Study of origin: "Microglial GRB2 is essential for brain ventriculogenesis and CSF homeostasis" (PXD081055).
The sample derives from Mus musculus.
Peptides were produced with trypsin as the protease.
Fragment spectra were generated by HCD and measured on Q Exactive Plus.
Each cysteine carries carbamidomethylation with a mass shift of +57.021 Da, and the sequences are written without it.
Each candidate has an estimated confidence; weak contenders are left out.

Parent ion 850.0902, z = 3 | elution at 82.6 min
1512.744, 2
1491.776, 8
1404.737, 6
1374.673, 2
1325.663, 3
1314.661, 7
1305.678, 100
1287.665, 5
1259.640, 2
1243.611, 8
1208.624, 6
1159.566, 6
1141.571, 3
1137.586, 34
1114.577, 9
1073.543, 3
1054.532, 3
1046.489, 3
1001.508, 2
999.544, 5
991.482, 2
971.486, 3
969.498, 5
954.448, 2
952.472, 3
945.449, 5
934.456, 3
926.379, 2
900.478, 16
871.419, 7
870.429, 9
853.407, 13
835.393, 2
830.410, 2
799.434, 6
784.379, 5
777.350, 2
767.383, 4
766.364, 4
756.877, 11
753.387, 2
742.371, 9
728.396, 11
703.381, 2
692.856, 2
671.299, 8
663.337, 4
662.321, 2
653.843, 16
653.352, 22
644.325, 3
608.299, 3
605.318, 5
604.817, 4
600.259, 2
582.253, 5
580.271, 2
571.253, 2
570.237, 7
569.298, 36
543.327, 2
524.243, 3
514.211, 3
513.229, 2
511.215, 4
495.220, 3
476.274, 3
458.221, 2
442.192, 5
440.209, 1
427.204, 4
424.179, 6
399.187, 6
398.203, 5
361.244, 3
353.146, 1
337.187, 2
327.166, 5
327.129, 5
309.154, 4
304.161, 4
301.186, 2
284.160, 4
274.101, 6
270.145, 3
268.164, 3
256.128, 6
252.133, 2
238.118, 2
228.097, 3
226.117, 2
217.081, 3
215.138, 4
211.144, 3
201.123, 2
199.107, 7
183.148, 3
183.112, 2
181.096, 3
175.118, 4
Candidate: GDTPASAAGDTLSVPAPAVQHEDTIK, probability 0.99
Precursor mass error: +1.4 ppm | Explained intensity: 57% | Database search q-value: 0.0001
Peaks accounted for: 181.10 is internal TP-H2O, 183.11 is internal LS-H2O, 199.11 is internal TP, 201.12 is internal LS, 215.14 is internal TL, 217.08 is internal DT, 238.12 is internal PAS-H2O, 252.13 is internal TPA-H2O, 256.13 is internal PAS, 268.16 is internal VPA, 270.15 is internal TPA, 274.10 is b3, 284.16 is internal SVP, 327.17 is internal PASA, 337.19 is internal PAPA, 353.15 is b4-H2O, 361.24 is y3, 398.20 is internal PASAA, 424.18 is b5-H2O, 427.20 is y7-NH3++, 442.19 is b5, 476.27 is y4, 511.22 is b6-H2O, 569.30 is y10++, 582.25 is b7-H2O, 600.26 is b7, 604.82 is y11++, 605.32 is y5, 662.32 is internal PAVQHE, 671.30 is b8, 742.37 is y6, 853.41 is y7-NH3, 870.43 is y7, 926.38 is b11-H2O, 952.47 is y8-NH3, 969.50 is y8, 1001.51 is y20-H2O++, 1137.59 is y10, 1208.62 is y11, 1287.67 is y12-H2O, 1305.68 is y12, 1404.74 is y13, 1491.78 is y14
Probable co-eluting peptide: STPTAEDVTAPLVDER [z=2] - 175.12 is y1, 304.16 is y2, 458.22 is b5, 728.40 is y6, 799.43 is y7, 900.48 is y8, 999.54 is y9, 1114.58 is y10, 1243.61 is y11, 1512.74 is y14